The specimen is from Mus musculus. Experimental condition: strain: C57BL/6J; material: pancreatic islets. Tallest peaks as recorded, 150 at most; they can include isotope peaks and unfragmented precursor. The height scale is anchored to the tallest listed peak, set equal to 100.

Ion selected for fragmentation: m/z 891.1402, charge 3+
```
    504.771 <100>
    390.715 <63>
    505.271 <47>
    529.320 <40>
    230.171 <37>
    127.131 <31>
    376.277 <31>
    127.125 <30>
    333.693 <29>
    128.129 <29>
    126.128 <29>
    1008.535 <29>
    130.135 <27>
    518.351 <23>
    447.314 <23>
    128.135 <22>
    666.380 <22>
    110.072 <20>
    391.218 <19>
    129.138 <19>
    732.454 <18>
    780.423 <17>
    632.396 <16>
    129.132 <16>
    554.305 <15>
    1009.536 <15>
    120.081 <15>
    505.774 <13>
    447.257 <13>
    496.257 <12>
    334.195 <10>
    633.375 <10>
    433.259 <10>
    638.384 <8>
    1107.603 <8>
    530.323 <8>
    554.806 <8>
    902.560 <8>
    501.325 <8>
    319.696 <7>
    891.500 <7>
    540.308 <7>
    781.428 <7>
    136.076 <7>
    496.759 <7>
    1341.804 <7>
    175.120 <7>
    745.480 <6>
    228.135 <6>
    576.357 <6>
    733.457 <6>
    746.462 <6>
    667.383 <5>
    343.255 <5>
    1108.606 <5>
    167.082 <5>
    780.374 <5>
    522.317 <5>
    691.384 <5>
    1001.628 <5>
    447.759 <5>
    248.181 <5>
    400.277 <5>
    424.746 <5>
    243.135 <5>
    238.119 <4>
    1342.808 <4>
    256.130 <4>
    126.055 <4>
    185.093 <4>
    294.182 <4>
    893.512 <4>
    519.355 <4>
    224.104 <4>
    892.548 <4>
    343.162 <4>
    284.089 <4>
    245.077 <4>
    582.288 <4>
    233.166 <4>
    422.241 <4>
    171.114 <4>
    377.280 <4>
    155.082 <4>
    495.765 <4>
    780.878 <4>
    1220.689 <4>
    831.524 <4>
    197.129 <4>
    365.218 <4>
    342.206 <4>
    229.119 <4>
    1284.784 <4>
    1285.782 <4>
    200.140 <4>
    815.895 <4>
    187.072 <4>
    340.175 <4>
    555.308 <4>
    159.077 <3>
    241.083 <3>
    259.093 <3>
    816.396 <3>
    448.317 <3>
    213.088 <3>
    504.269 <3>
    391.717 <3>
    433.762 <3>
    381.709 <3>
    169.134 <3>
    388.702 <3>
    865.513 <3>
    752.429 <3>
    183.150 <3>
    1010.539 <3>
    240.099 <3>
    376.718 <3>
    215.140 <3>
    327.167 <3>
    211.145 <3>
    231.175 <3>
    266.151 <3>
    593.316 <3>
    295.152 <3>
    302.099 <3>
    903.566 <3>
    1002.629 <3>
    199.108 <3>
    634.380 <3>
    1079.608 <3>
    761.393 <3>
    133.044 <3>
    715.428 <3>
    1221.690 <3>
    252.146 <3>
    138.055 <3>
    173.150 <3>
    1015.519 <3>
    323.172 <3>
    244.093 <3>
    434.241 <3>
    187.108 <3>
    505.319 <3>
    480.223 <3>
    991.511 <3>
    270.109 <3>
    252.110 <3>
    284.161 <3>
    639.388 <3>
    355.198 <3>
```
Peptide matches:
- [+229.1629]-LGEHNIDVLEGN[+0.9840]EQ[+0.9840]FINAAK[+229.1629] (0.80)
- [+229.1629]-LGEHNIDVLEGN[+0.9840]EQFIN[+0.9840]AAK[+229.1629] (0.15)
Positional isomers that this scan does not fully resolve.
Assignments under the best match:
- 110.072: imm H
- 120.081: imm F
- 126.128: tag reporter
- 127.125: tag reporter
- 127.131: tag reporter
- 128.129: tag reporter
- 128.135: tag reporter
- 129.132: tag reporter
- 129.138: tag reporter
- 130.135: tag reporter
- 159.077: GE-CO internal
- 187.072: GE internal
- 200.140: NI-CO internal
- 215.140: LE-CO internal
- 228.135: NI internal
- 229.119: ID internal
- 230.171: whole tag
- 231.175: whole tag M+1
- 241.083: EQ[+0.9840]-H2O internal
- 243.135: LE internal
- 245.077: N[+0.9840]E internal
- 252.110: HN internal
- 259.093: EQ[+0.9840] internal
- 284.089: EGN[+0.9840]-H2O internal
- 302.099: EGN[+0.9840] internal
- 333.693: b4²⁺
- 334.195: b4²⁺ M+1
- 342.206: VLE internal
- 343.162: NID internal
- 343.255: b1
- 376.277: y1
- 377.280: y1 M+1
- 381.709: b5-H2O²⁺
- 390.715: b5²⁺
- 391.218: b5²⁺ M+1
- 391.717: b5²⁺ M+2
- 400.277: b2
- 447.257: b6²⁺
- 447.314: y2
- 447.759: b6²⁺ M+1
- 448.317: y2 M+1
- 480.223: HNID internal
- 495.765: b7-H2O²⁺
- 496.257: b7-NH3²⁺
- 496.759: b7-NH3²⁺ M+1
- 501.325: a3
- 504.771: b7²⁺
- 505.271: b7²⁺ M+1
- 505.774: b7²⁺ M+2
- 518.351: y3
- 519.355: y3 M+1
- 529.320: b3
- 530.323: b3 M+1
- 554.305: b8²⁺
- 554.806: b8²⁺ M+1
- 555.308: b8²⁺ M+2
- 632.396: y4
- 638.384: a4
- 639.388: a4 M+1
- 666.380: b4
- 667.383: b4 M+1
- 745.480: y5
- 752.429: a5
- 761.393: b12²⁺
- 780.423: b5
- 781.428: b5 M+1
- 865.513: a6
- 893.512: b6
- 991.511: b7-NH3
- 1008.535: b7
- 1009.536: b7 M+1
- 1010.539: b7 M+2
- 1079.608: a8
- 1107.603: b8
- 1108.606: b8 M+1
- 1220.689: b9
- 1221.690: b9 M+1